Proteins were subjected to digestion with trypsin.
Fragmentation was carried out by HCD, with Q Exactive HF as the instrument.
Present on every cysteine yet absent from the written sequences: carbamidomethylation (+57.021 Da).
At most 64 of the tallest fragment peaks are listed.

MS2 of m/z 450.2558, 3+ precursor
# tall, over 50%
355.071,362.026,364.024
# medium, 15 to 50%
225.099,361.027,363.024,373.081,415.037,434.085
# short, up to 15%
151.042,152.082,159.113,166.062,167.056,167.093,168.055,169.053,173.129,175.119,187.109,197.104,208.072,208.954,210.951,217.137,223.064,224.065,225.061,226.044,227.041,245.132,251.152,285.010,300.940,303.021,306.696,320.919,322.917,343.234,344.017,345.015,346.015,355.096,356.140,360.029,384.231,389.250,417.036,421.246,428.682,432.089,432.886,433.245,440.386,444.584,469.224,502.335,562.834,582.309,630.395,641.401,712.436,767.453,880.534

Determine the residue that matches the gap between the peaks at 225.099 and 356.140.
Gap: 131.041 | Match: methionine (M) | Residue mass: 131.040

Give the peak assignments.
ion	m/z
y1	175.119
y2	389.250
y3	502.335
y4	630.395
y5	767.453
y5++	384.231
y6	880.534
y8++	562.834
y9+++	421.246
b2	225.099
b3	356.140
b4	469.224
b5	582.309
a2	197.104
parent-NH3+++	444.584

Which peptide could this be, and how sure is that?
SHMLIHQLK(+86.04)R
Probability correct: 0.90